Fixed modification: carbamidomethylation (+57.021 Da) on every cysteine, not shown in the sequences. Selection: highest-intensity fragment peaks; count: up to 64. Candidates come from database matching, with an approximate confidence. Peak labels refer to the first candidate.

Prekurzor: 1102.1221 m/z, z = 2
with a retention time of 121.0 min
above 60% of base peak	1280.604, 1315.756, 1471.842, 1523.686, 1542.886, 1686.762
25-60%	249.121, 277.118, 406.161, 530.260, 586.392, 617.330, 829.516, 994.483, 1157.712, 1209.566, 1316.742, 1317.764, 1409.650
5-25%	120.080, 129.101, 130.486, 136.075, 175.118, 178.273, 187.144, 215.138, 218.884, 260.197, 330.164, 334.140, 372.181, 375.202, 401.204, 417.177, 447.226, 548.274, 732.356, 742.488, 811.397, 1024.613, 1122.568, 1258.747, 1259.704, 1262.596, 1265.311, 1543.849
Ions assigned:
- 120.080: imm. F
- 129.101: y1-H2O
- 187.144: a2
- 215.138: b2
- 260.197: y2
- 330.164: b3
- 334.140: int. DAF
- 401.204: b4
- 447.226: int. IDAF
- 530.260: b5-H2O
- 548.274: b5
- 586.392: y5
- 742.488: y7
- 829.516: y8
- 1258.747: y13
- 1315.756: y14
- 1471.842: y16
- 1542.886: y17
First choice: TIDAFLAGVGTGGTLSGVGK(ac)VLK 0.90
PTMs: acetylation on K20; Explained intensity: 42%; Bonds covered: 12 of 22; Measured neutral mass: 2202.230 Da

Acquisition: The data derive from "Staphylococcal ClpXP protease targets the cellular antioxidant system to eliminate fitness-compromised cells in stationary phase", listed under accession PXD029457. Species: Staphylococcus aureus. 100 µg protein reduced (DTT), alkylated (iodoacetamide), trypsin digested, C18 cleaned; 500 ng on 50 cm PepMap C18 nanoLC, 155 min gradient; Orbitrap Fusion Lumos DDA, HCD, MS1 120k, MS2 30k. Protein cleavage by trypsin. The mass spectrometer was Orbitrap Fusion Lumos.